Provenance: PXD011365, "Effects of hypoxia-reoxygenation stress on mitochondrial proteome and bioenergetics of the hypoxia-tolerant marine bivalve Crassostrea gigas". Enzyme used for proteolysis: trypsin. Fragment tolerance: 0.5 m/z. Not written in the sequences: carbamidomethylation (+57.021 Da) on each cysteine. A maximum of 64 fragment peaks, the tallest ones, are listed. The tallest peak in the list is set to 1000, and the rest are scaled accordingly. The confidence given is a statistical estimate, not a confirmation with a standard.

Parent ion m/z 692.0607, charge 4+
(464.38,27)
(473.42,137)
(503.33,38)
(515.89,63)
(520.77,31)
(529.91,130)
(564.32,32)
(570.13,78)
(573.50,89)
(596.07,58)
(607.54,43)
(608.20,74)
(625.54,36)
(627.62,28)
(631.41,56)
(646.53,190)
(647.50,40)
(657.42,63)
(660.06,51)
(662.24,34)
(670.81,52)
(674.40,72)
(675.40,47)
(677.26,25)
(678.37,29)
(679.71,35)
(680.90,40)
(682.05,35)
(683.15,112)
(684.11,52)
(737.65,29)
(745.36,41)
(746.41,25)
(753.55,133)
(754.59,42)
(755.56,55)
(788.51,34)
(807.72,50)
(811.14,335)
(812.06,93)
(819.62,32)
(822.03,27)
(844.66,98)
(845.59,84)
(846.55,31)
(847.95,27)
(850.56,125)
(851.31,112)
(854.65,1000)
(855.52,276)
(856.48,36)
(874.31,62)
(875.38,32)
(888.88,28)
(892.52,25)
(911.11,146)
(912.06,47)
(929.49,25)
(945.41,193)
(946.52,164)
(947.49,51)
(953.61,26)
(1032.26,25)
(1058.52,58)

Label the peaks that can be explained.
| m/z | ion |
|---|---|
| 854.65 | y15^2 |
| 811.14 | y14^2 |
| 945.41 | b9 |
| 646.53 | y11^2 |
| 911.11 | y16^2 |
| 473.42 | b9^2 |
| 753.55 | y13^2 |
| 529.91 | b10^2 |
| 850.56 | y23^3 |
| 573.50 | b11^2 |
| 874.31 | b8 |
| 745.36 | b7 |
| 503.33 | y4 |
| 875.38 | b8 M+1 |
| 746.41 | b7 M+1 |
| 929.49 | y8-17 |

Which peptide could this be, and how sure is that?
1. TDEEKAAEAISDDVTDEDKAEAEQR (confidence 99%)

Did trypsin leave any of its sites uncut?
The count is 2, after K5 and K19.

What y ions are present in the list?
y4, y11, y13, y14, y15, y16 and y23.

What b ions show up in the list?
b7, b8, b9, b10 and b11.

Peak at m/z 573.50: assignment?
Peak m/z 573.50 -> b11^2: the first 11 residues (TDEEKAAEAIS), charge 2+.